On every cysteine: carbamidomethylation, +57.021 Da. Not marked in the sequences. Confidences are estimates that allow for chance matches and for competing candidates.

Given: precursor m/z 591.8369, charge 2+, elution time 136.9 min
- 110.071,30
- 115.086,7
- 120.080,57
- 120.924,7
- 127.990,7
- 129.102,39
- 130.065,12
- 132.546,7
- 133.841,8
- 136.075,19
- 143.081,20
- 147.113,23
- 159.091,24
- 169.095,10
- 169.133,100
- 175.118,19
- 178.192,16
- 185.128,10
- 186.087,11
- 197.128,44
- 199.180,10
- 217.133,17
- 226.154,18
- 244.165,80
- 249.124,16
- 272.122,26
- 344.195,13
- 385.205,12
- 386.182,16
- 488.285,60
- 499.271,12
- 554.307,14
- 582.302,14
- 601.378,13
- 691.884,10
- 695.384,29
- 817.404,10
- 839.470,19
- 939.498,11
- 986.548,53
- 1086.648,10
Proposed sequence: PVFTHLPFPK (0.99)
Cleavages seen: 6 of 9 | Species: Homo sapiens | Specificity: one end was not made by the enzyme
Ion assignments:
- a2, 169.133
- y2, 244.165
- y4, 488.285
- immonium F, 120.080
- y8, 986.548
- b2, 197.128
- y1-H2O, 129.102
- immonium H, 110.071
- b6, 695.384
- y1, 147.113
- y7, 839.470
- y2-H2O, 226.154
- int. FT, 249.124
- int. FTH, 386.182
- b5, 582.302
- a5, 554.307
- b3, 344.195
- y5, 601.378
- b8, 939.498

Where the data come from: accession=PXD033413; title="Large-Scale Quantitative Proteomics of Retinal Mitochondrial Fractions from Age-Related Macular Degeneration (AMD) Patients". The sample analysed here came from Homo sapiens. The sample: material: retinal pigment epithelium, organelle-enriched fraction; clinical group: early AMD (Minnesota Grading System stage 2). The enzyme used for digestion was trypsin. Recorded on Orbitrap Fusion Lumos.